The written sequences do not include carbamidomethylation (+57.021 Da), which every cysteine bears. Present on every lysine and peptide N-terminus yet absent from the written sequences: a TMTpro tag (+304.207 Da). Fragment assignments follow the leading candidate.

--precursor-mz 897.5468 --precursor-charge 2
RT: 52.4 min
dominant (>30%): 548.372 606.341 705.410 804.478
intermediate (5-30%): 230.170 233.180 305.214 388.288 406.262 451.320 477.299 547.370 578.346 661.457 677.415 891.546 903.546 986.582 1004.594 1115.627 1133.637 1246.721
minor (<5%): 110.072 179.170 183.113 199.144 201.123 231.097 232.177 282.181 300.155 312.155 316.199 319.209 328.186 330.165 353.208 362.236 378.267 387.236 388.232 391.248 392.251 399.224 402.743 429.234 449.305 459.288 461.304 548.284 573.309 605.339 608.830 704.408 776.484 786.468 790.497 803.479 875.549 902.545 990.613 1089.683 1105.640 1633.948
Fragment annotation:
y1 451.32
y2 548.37
y3 661.46
y4 790.50
y5 891.55
y6 990.61
y7 1089.68
b1 406.26
b2 477.30
b3 606.34
b4 705.41
b5 804.48
b6 903.55
b7 1004.59
b8 1133.64
b9 1246.72
b2-H2O 459.29
b5-H2O 786.47
b7-H2O 986.58
b8-H2O 1115.63
a1 378.27
a2 449.31
a3 578.35
a4 677.42
a5 776.48
a6 875.55
a8 1105.64
internal VT-H2O 183.11
internal VV 199.14
internal VT 201.12
internal TE 231.10
internal AEV 300.16
internal VTE-H2O 312.16
internal EVV 328.19
internal VTE 330.17
internal AEVV 399.22
internal VVTE 429.23
cleaved tag 305.21
Proposed sequence: TAEVVVTEIPK, very high
Chemical formula: C69[13C]14H142N14[15N]4O24
Monoisotopic mass: 1793.0795 Da
Precursor mass error: -0.3 ppm
Bonds covered: 10 of 10
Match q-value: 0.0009
Protein: 60 kDa heat shock protein, mitochondrial (HSPD1, P10809)
Neutral mass: 1793.079 Da
Residues whose order the peaks leave open: none

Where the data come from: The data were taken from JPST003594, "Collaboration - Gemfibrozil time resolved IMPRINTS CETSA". The sample under study is from Homo sapiens. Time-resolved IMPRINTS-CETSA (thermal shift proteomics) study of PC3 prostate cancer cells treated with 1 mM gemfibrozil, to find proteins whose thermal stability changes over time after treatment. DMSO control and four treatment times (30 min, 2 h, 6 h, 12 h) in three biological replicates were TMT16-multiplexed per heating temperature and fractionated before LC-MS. Experimental condition: strain: PC3; fraction: 8. Proteins were digested with trypsin. Setup: Q Exactive, HCD.